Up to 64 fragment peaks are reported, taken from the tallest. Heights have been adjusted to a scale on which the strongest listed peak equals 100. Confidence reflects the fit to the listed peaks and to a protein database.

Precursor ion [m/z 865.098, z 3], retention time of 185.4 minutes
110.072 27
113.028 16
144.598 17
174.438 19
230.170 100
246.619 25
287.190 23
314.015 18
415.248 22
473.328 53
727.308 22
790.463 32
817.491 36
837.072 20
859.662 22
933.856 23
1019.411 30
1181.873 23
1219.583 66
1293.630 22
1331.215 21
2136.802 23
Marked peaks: y_2+ (473.328), y_5+ (790.463), b_1+ (287.190), b_2+ (415.248), b_4+ (727.308), b_6+ (1019.411), cleaved tag (230.170)
Candidate: (+229.16)-GQYC(+45.99)YELDETAVRPGYPK(+229.16)
Assignment confidence: 0.90
Modified residues: a TMT 6/10/11-plex tag on the N-terminus, methylthio (MMTS) blocking on C4 and a TMT 6/10/11-plex tag on K18; Chemical formula: C110[13C]8H179N25[15N]2O34S2; Monoisotopic mass: 2592.2758 Da; Explained intensity: 43%; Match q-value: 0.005; Organism: Oryctolagus cuniculus; Precursor neutral mass: 2592.272 Da

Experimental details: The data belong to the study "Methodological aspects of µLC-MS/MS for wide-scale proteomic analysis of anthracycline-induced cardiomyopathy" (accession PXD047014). Sample source (organism): Oryctolagus cuniculus. Sample conditions: strain: New Zealand White; material: left ventricular myocardium; tmt channels: daunorubicin-treated and saline control, 3 animals each. Proteolysis was carried out with trypsin. Mass spectrometer Q Exactive, fragmentation HCD.